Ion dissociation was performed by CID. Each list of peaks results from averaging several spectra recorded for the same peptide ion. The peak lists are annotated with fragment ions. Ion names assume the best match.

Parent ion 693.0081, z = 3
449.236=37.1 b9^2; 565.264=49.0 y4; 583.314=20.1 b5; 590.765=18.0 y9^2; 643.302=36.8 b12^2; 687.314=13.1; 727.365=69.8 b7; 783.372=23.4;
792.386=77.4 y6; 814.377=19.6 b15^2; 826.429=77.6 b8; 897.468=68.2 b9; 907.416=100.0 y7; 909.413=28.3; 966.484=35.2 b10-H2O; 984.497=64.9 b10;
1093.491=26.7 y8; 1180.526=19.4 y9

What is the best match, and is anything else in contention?
1) DRPTLSGVASWDVQDFQR [99%]

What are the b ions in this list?
b5, b7, b8, b9, b10, b12 and b15.